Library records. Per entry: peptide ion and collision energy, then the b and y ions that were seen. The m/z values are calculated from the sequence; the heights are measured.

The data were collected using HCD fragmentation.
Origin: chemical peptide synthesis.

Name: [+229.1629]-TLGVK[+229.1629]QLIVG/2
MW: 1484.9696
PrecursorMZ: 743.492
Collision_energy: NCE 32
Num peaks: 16
175.108 10 y2
331.218 90 b1
444.302 70 b2
479.328 50 b5++
501.323 30 b3
543.358 240 b6++
599.900 659 b7++
600.392 430 b4
656.442 999 b8++
705.976 539 b9++
886.592 30 y6
957.650 10 b5
1042.682 50 y8
1085.708 10 b6
1155.766 50 y9
1198.792 10 b7

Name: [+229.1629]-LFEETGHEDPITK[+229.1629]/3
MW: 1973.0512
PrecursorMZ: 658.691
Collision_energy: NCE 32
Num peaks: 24
343.254 50 b1
344.234 60 y4++
376.276 140 y1
477.323 330 y2
490.323 30 b2
522.272 280 b7++
534.798 50 y7++
563.309 20 y8++
586.793 240 b8++
590.407 110 y3
613.833 20 y9++
619.365 70 b3
644.306 889 b9++
687.460 999 y4
692.833 60 b10++
748.408 120 b4
802.487 240 y5
816.409 10 y12++
849.456 100 b5
906.477 390 b6
931.530 130 y6
1043.536 20 b7
1172.578 10 b8
1287.605 50 b9

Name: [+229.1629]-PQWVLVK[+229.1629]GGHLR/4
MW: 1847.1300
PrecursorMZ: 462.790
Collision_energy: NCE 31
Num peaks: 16
175.119 60 y1
299.526 20 y6+++
332.549 20 y7+++
370.243 40 y8+++
448.785 240 y6++
455.282 350 b2
482.283 10 y4
498.319 390 y7++
539.305 70 y5
554.861 999 y8++
604.395 170 y9++
641.361 290 b3
697.435 40 y10++
740.429 90 b4
853.513 20 b5
952.582 10 b6

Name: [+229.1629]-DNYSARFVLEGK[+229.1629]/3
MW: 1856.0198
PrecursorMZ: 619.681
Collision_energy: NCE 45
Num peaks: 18
345.197 539 b1
376.276 450 y1
433.297 999 y2
459.240 669 b2
468.740 250 b6++
542.275 40 b7++
562.340 649 y3
591.809 50 b8++
622.303 579 b3
648.351 60 b9++
675.424 500 y4
709.335 569 b4
712.872 60 b10++
756.922 160 y11++
774.492 200 y5
780.373 380 b5
921.561 100 y6
936.474 50 b6

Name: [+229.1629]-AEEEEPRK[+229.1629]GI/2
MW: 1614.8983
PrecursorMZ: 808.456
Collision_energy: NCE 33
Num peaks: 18
301.207 190 b1
400.271 80 y5++
430.250 170 b2
464.793 80 y6++
529.314 90 y7++
535.769 60 b7++
546.381 90 y3
559.292 170 b3
593.835 170 y8++
688.335 320 b4
714.398 90 b8++
742.909 150 b9++
817.378 999 b5
928.578 190 y6
1057.620 100 y7
1070.532 60 b7
1186.663 110 y8
1315.706 140 y9

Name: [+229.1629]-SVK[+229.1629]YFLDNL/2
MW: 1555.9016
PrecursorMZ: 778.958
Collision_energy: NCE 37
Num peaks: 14
246.145 20 y2
317.202 110 b1
416.271 70 b2
468.800 190 b4++
542.334 420 b5++
598.876 190 b6++
656.389 999 b7++
713.411 270 b8++
773.529 50 b3
936.592 40 b4
1083.660 40 b5
1141.646 30 y7
1240.714 20 y8
1311.771 20 b7

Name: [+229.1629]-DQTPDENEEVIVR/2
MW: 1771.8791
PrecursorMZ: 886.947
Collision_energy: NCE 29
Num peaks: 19
175.119 569 y1
274.187 110 y2
345.197 699 b1
473.256 519 b2
486.340 150 y4
574.303 859 b3
615.382 110 y5
786.383 979 b5
858.468 340 y7
915.426 110 b6
987.511 999 y8
1158.511 110 b8
1199.590 969 y10
1287.554 250 b9
1300.638 160 y11
1386.622 140 b10
1428.697 280 y12
1499.706 110 b11
1598.775 410 b12

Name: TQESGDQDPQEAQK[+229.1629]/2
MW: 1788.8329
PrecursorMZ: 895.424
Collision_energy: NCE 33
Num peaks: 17
230.114 350 b2
359.156 130 b3
376.276 320 y1
446.188 20 b4
504.334 220 y2
575.371 300 y3
618.237 20 b6
704.414 220 y4
832.473 60 y5
861.322 20 b8
929.525 999 y6
1044.552 170 y7
1172.611 60 y8
1287.638 20 y9
1344.659 60 y10
1431.691 70 y11
1560.734 20 y12

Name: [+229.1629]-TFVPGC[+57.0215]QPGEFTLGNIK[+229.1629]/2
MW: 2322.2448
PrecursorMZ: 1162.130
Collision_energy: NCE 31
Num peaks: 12
331.218 100 b1
376.276 150 y1
478.286 350 b2
489.360 100 y2
577.355 999 b3
660.424 100 y4
873.956 200 y14++
891.460 50 b6
1019.518 200 b7
1021.624 100 y7
1304.741 250 y10
1746.905 500 y14

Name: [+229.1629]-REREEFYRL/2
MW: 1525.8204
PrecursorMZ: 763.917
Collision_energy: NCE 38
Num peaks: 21
288.203 60 y2
386.271 239 b1
400.732 30 b4++
451.266 60 y3
465.254 75 b5++
506.764 30 y7++
515.314 134 b2
538.788 30 b6++
571.285 15 y8++
598.335 239 y4
620.320 134 b7++
671.415 164 b3
698.370 999 b8++
727.377 149 y5
800.458 60 b4
856.420 89 y6
929.500 45 b5
1012.521 60 y7
1076.569 15 b6
1141.564 45 y8
1239.632 45 b7

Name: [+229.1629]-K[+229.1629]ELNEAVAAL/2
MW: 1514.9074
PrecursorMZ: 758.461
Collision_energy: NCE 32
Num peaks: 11
132.102 20 y1
203.139 40 y2
274.176 10 y3
536.824 230 b5++
572.342 729 b6++
621.877 929 b7++
657.395 999 b8++
692.914 430 b9++
1072.640 20 b5
1143.677 40 b6
1242.746 20 b7